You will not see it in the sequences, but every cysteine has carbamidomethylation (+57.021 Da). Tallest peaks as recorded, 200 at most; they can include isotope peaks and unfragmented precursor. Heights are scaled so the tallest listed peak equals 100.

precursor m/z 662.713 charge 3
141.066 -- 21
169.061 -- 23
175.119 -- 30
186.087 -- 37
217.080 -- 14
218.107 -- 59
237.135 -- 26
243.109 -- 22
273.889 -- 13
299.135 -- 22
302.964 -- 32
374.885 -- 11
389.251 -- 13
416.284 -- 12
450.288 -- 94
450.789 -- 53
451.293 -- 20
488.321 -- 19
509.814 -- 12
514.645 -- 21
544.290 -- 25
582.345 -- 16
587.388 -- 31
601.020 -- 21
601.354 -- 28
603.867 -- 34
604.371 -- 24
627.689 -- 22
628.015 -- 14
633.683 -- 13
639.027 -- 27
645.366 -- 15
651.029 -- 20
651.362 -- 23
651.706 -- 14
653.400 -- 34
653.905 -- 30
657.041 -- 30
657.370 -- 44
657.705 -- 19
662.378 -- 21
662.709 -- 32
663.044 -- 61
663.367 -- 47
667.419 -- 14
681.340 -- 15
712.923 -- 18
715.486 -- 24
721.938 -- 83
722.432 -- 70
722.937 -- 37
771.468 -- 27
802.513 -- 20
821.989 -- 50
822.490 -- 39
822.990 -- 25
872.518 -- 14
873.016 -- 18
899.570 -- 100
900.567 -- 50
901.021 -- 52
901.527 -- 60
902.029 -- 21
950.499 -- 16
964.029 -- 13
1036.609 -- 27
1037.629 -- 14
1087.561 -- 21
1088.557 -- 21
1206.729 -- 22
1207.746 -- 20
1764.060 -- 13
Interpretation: ANGTTVHVGIHPSKVVITR
Confidence: firm
Alternative assignments: -
Chemical formula: C87H148N28O25; Matched intensity: 71%; Bonds covered: 15 of 18; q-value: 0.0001; Measured neutral mass: 1985.117 Da; Order not fixed by the main ion series: A1-N2, G9-I10, I17-T18
Ion assignments: y1+ (175.119); y3+ (389.251); y4+ (488.321); y5+ (587.388); y6+ (715.486); y7+ (802.513); y8+ (899.570); y8++ (450.288); y9+ (1036.609); y11+ (1206.729); y11++ (603.867); y12++ (653.400); y13++ (721.938); y14++ (771.468); y15++ (821.989); y16++ (872.518); y17++ (901.021); y17+++ (601.020); b2+ (186.087); b3+ (243.109); b7+ (681.340); b10+ (950.499); b11+ (1087.561); b11++ (544.290); y9-H2O++ (509.814); y13-H2O++ (712.923); b2-NH3+ (169.061); parent-NH3+++ (657.041); parent+++ (662.709); int(VH) (237.135); y8++ 13C (450.789); y8++ 13C2 (451.293); y17+++ 13C (601.354); y11++ 13C (604.371); y12++ 13C (653.905); parent-NH3+++ 13C (657.370); parent-NH3+++ 13C2 (657.705); parent+++ 13C (663.044); y15++ 13C (822.490); y15++ 13C2 (822.990); y16++ 13C (873.016); y8+ 13C (900.567); y17++ 13C (901.527); y17++ 13C2 (902.029); b11+ 13C (1088.557)

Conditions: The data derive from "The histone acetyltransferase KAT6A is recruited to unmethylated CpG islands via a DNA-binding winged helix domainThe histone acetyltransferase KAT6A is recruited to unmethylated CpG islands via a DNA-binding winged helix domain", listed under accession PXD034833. Sample from Homo sapiens. Conditions of this sample: strain: HEK293; material: cells; extract: FLAG immunoprecipitation. The proteins had been digested by trypsin. The instrument in this experiment was Q Exactive HF; ions were fragmented by HCD.